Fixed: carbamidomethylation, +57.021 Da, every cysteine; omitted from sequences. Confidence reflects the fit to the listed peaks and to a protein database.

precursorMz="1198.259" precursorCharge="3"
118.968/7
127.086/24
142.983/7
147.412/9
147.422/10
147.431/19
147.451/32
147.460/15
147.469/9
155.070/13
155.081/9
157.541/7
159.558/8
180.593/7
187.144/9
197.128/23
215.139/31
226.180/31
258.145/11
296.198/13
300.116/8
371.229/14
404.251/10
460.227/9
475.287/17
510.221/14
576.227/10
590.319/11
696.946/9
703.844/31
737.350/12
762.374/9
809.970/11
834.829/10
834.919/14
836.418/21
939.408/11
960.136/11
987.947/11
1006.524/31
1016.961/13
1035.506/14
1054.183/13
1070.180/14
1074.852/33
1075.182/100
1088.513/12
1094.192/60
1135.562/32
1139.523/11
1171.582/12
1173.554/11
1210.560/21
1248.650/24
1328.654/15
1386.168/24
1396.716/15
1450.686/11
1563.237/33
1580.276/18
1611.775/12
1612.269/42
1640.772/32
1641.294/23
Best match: unassigned

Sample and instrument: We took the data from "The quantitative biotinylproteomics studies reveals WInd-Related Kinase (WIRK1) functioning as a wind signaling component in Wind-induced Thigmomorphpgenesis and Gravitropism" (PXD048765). Sample organism: Arabidopsis thaliana. Experimental condition: material: aerial parts; treatment: wind 4 m/s for 5 min; genotype: MKK1-TurboID transgenic. Instrument: Orbitrap Fusion Lumos.